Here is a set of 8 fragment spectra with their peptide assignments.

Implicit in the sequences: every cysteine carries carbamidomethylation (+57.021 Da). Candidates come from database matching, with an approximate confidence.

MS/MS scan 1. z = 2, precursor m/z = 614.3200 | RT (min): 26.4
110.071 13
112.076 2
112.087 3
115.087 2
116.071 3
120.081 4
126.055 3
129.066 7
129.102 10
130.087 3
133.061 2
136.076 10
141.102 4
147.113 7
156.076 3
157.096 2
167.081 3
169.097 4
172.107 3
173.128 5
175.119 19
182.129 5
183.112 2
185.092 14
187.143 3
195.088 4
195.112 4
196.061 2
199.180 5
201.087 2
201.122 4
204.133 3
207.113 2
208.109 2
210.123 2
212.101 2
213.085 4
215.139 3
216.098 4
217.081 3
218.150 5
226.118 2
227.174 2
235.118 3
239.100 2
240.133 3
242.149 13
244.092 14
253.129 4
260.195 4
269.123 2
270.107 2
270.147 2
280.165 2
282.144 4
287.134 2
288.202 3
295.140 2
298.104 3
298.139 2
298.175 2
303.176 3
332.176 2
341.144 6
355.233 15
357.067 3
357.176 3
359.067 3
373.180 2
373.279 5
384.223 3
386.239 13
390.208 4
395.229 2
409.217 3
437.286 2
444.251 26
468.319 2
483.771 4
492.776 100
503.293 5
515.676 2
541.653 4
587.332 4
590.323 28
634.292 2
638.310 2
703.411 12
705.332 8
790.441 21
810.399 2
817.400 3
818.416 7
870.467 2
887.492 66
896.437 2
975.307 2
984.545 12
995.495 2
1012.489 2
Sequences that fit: {"AGDPPSISLSQR": "very high"}
Monoisotopic mass: 1226.6255 Da
Precursor mass error: -0.1 ppm
Order not shown by the fragments: A1-G2
Marked peaks:
112.087,immonium R-NH3
129.066,b2
157.096,internal PS-CO
167.081,internal PS-H2O
173.128,internal SI-CO
175.119,y1
183.112,internal SI-H2O
185.092,internal PS
195.112,internal PP
201.122,internal SI
213.085,internal DP
216.098,a3
244.092,b3
270.107,internal GDP
280.165,internal PSI-H2O
282.144,internal PPS
298.175,internal PSI
303.176,y2
341.144,b4
373.180,y3-NH3
390.208,y3
395.229,internal PPSI
444.251,y8++
483.771,y9-H2O++
492.776,y9++
503.293,y4
590.323,y5
638.310,b7
703.411,y6
790.441,y7
870.467,y8-NH3
887.492,y8
984.545,y9

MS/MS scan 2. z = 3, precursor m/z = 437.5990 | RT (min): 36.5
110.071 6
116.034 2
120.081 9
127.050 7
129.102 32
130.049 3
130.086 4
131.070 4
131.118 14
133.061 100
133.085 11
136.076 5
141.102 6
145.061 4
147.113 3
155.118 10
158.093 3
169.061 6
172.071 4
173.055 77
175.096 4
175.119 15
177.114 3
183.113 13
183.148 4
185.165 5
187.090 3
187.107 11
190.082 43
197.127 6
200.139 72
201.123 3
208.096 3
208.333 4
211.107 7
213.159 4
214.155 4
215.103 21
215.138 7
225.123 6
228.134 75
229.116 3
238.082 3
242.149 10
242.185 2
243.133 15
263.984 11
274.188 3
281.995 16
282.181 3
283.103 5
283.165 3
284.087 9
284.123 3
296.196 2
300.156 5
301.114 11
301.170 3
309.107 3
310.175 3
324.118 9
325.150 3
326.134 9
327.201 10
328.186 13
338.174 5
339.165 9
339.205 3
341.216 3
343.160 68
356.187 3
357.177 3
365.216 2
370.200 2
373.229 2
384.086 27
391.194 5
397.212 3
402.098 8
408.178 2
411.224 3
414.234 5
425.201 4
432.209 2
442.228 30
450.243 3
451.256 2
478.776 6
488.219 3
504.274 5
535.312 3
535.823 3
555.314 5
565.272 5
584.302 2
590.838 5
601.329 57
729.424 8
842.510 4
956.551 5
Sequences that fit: {"LQINLKPLSER": "high"}
Monoisotopic mass: 1309.7718 Da
Precursor mass error: +2.6 ppm
Order not shown by the fragments: L1-Q2, S9-E10
Marked peaks:
158.093,y1-NH3
175.119,y1
214.155,a2
225.123,b2-NH3
242.149,b2
301.170,y5++
365.216,y6++
391.194,y3
478.776,y8++
504.274,y4
584.302,y5-NH3
590.838,y10-NH3++
601.329,y5
729.424,y6
842.510,y7
956.551,y8

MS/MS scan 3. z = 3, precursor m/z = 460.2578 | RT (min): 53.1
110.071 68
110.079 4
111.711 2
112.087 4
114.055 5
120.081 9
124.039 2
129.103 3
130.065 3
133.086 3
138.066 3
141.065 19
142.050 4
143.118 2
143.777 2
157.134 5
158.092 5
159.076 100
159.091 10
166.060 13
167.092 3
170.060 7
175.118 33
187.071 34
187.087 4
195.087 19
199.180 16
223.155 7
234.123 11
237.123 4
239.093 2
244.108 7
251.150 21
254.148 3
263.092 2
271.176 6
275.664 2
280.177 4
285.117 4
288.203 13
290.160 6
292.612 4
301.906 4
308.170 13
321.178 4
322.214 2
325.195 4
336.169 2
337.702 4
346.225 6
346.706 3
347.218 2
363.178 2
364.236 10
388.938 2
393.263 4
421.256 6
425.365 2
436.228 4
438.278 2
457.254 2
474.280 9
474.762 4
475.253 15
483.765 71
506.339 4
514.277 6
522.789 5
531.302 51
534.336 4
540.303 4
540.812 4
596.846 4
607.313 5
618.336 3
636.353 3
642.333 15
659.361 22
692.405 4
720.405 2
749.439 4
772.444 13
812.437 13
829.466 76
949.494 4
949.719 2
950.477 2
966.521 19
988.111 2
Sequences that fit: {"DALIHGLQGWLR": "very high"}
Monoisotopic mass: 1377.7517 Da
Precursor mass error: -0.1 ppm
Order not shown by the fragments: D1-A2
Marked peaks:
110.071,immonium H
112.087,immonium R-NH3
158.092,y1-NH3
159.076,a2
159.091,immonium W
167.092,internal HG-CO
175.118,y1
187.071,b2
195.087,internal HG
223.155,internal IH-CO
244.108,internal GW
251.150,internal IH
271.176,y2-NH3
288.203,y2
308.170,internal IHG
364.236,internal LIH
421.256,internal LIHG
436.228,internal HGLQ
457.254,y3-NH3
474.280,y3
475.253,y8-NH3++
483.765,y8++
514.277,y4-NH3
531.302,y4
540.303,y9++
596.846,y10++
607.313,b6
642.333,y5-NH3
659.361,y5
692.405,a7
720.405,b7
772.444,y6
812.437,y7-NH3
829.466,y7
949.494,y8-NH3
966.521,y8

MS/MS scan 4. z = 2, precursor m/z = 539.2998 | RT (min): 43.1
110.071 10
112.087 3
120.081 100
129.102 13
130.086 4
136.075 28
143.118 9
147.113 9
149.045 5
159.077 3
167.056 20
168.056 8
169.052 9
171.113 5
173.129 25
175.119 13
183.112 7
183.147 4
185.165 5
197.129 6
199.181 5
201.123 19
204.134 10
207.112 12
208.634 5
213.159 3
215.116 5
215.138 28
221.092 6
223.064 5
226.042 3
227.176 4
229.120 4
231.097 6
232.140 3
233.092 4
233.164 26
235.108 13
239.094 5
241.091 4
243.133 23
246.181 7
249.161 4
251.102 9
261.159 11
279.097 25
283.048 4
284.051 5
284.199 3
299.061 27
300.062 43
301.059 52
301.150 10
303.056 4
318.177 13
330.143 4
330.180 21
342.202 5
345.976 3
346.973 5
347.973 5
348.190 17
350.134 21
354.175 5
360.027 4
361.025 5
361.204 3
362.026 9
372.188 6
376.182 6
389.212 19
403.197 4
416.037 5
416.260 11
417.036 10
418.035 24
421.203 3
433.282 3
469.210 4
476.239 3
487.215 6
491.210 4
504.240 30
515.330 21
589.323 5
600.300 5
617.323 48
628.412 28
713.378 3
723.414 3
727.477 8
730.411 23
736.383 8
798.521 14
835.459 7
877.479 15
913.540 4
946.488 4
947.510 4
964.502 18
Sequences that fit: {"ISFLIDANGK": "very high"}
Monoisotopic mass: 1076.5866 Da
Precursor mass error: -1.4 ppm
Order not shown by the fragments: none
Marked peaks:
120.081,immonium F
129.102,y1-H2O
130.086,y1-NH3
147.113,y1
173.129,a2
183.112,b2-H2O
201.123,b2
204.134,y2
301.150,y3-NH3
318.177,y3
330.180,b3-H2O
342.202,internal LID
348.190,b3
372.188,y4-NH3
389.212,y4
487.215,y5-NH3
504.240,y5
600.300,y6-NH3
617.323,y6
713.378,y7-NH3
730.411,y7
877.479,y8
946.488,y9-H2O
964.502,y9

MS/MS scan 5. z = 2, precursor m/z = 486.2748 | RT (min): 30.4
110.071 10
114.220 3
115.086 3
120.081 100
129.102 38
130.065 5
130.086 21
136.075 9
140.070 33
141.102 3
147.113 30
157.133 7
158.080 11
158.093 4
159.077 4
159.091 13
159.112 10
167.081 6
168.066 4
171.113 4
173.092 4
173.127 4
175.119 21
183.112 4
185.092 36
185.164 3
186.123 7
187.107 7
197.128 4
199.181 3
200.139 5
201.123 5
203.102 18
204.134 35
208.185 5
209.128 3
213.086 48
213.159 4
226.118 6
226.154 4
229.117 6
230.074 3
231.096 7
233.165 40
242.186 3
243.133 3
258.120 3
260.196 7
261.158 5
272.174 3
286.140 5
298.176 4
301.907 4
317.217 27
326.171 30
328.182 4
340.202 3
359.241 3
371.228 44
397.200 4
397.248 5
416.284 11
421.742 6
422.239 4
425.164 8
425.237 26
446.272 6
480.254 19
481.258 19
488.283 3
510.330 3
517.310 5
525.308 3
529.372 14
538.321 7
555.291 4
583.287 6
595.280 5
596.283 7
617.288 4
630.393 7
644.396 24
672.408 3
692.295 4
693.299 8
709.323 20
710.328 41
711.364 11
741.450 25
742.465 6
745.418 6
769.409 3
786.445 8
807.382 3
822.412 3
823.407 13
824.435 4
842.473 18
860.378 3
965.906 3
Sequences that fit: {"ETPDLVIGK": "very high"}
Monoisotopic mass: 970.5335 Da
Precursor mass error: +1.6 ppm
Order not shown by the fragments: E1-T2
Marked peaks:
129.102,y1-H2O
130.086,y1-NH3
147.113,y1
186.123,y2-H2O
187.107,y2-NH3
203.102,a2
204.134,y2
213.086,b2-H2O
231.096,b2
317.217,y3
326.171,internal PDL
371.228,y7++
416.284,y4
425.164,b4-H2O
425.237,internal PDLV
529.372,y5
538.321,internal PDLVI
644.396,y6
741.450,y7

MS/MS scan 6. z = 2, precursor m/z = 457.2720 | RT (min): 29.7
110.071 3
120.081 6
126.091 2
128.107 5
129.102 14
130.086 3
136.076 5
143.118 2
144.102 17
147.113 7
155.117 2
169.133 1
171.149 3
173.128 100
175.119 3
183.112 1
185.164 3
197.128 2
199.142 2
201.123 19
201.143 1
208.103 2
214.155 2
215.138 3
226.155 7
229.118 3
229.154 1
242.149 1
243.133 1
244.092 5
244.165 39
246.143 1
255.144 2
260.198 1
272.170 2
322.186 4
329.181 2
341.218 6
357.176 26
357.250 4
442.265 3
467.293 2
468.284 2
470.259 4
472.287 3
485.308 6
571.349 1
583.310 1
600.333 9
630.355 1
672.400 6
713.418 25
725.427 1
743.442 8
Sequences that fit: {"TVIDQLPK": "very high"}
Monoisotopic mass: 912.5280 Da
Precursor mass error: +1.5 ppm
Order not shown by the fragments: T1-V2
Marked peaks:
129.102,y1-H2O
130.086,y1-NH3
147.113,y1
173.128,a2
183.112,b2-H2O
201.123,b2
214.155,internal QL-CO
226.155,y2-H2O
229.118,internal ID
242.149,internal QL
244.092,internal DQ
244.165,y2
357.176,internal IDQ
357.250,y3
468.284,y4-NH3
470.259,internal IDQL
485.308,y4
583.310,y5-NH3
600.333,y5
713.418,y6

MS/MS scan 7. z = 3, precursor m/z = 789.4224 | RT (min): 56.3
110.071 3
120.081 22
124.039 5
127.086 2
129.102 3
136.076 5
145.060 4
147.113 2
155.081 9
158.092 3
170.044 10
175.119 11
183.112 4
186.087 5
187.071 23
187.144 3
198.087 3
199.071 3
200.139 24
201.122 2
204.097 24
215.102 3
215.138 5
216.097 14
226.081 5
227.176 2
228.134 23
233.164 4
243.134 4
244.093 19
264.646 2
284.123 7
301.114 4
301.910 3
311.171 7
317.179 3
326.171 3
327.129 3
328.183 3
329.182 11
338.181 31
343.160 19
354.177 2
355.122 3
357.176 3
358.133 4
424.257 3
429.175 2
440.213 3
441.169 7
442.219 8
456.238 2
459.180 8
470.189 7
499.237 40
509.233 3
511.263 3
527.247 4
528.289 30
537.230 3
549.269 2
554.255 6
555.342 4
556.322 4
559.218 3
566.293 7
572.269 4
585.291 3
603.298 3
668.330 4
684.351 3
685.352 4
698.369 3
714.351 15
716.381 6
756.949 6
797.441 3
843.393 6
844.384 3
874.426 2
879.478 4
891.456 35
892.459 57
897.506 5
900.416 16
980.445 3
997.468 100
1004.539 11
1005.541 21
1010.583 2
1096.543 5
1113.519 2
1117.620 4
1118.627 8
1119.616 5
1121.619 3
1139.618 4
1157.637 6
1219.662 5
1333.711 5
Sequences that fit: {"LSQLLTGTTLELVPGEGEPQQR": "very high"}
Monoisotopic mass: 2365.2489 Da
Precursor mass error: -1.5 ppm
Order not shown by the fragments: L1-S2, L4-E11, G17-E18, P19-Q21
Marked peaks:
158.092,y1-NH3
175.119,y1
183.112,b2-H2O
201.122,b2
226.081,internal GEG-H2O
244.093,internal GEG
264.646,y4++
284.123,internal PGE
311.171,b3-H2O
329.182,b3
354.177,internal PQQ
424.257,b4-H2O
470.189,internal PGEGE
499.237,y9++
511.263,y4-NH3
528.289,y4
714.351,y6
797.441,b8-NH3
843.393,y7
897.506,b9-H2O
900.416,y8
980.445,y9-NH3
997.468,y9
1010.583,b10-H2O
1096.543,y10
1139.618,b11-H2O
1157.637,b11

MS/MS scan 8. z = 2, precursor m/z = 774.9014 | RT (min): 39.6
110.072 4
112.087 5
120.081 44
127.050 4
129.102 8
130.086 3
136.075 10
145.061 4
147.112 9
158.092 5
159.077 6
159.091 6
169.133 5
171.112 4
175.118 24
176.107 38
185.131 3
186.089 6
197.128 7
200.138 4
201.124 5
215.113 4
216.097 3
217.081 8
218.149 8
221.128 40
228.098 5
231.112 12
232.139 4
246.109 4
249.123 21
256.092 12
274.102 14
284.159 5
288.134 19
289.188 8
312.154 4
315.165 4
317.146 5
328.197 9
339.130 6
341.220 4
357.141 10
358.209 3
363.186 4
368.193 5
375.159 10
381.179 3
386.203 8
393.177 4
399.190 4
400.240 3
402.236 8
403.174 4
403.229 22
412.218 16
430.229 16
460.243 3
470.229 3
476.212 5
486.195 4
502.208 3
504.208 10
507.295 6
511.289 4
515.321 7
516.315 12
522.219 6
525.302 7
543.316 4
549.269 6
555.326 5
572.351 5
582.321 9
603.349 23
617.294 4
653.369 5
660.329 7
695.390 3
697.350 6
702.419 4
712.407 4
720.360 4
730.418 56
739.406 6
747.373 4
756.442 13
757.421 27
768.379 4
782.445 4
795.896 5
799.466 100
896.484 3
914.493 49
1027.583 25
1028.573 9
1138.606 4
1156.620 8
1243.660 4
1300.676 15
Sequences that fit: {"FTGSEIDPVSLNAAK": "very high"}
Monoisotopic mass: 1547.7831 Da
Precursor mass error: +3.3 ppm
Order not shown by the fragments: F1-T2
Marked peaks:
120.081,immonium F
127.050,internal GS-H2O
129.102,y1-H2O
130.086,y1-NH3
145.061,internal GS
147.112,y1
158.092,internal NA-CO
159.077,internal TG
169.133,internal PV-CO
186.089,internal NA
197.128,internal PV
200.138,y2-H2O
201.124,y2-NH3
217.081,internal SE
218.149,y2
221.128,a2
228.098,internal TGS-H2O
231.112,b2-H2O
246.109,internal TGS
249.123,b2
256.092,internal GSE-H2O
274.102,internal GSE
284.159,internal PVS
288.134,b3-H2O
289.188,y3
312.154,internal DPV
315.165,internal SLN
375.159,b4-H2O
386.203,y4-NH3
393.177,b4
399.190,internal DPVS
400.240,y8++
403.229,y4
504.208,b5-H2O
511.289,internal PVSLN
516.315,y5
522.219,b5
582.321,internal PVSLNA
603.349,y6
617.294,b6-H2O
702.419,y7
782.445,y8-NH3
799.466,y8
896.484,y9-H2O
914.493,y9
1027.583,y10
1138.606,y11-H2O
1156.620,y11
1243.660,y12
1300.676,y13

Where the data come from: The sample was digested using trypsin. Which instrument and fragmentation? Q Exactive and HCD.